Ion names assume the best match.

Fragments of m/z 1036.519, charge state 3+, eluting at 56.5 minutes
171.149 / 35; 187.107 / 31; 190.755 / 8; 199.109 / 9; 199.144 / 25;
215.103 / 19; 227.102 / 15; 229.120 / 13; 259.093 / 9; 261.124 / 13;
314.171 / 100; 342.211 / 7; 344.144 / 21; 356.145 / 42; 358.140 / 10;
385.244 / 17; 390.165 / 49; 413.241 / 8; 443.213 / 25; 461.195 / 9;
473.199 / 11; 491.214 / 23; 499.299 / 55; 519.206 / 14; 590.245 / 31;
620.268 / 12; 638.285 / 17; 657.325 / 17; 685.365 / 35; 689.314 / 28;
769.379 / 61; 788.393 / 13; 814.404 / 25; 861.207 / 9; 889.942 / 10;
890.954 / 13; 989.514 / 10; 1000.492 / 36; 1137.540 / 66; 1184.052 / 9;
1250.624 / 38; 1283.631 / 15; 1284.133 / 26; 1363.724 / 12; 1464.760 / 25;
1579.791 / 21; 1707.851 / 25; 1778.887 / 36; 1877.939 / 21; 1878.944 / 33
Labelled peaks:
314.171 b3
1137.540 y9
499.299 y4
356.145 EPE internal
1250.624 y10
1778.887 y15
1000.492 y8
171.149 a2
685.365 y6
1878.944 y16 M+1
590.245 PEEYA internal
187.107 VD-28 internal
689.314 PEEYAV internal
1284.133 y22^2 M+1
443.213 VDVE internal
199.144 b2
814.404 y7
1464.760 y12
1707.851 y14
1877.939 y16
1579.791 y13
344.144 DVE internal
215.103 VD internal
385.244 a4
227.102 EP internal
1283.631 y22^2
519.206 PEEY internal
229.120 VE internal
1363.724 y11
889.942 y15^2
259.093 EE internal
199.109 EP-28 internal
413.241 b4
Best match: VVDVEPEEYAVVAQDTIIHWEGEPINR (firm, 99%)
Modified residues: none
Chemical formula: C139H211N35O46
Bonds covered: 16 of 26
Neutral mass: 3106.535 Da

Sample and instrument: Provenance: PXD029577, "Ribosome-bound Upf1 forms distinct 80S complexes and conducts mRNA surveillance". The origin of the sample is Saccharomyces cerevisiae. The sample: method: Orbitrap Fusion Lumos, C-terminal FLAG tag dataset. Proteins were cut into peptides with trypsin.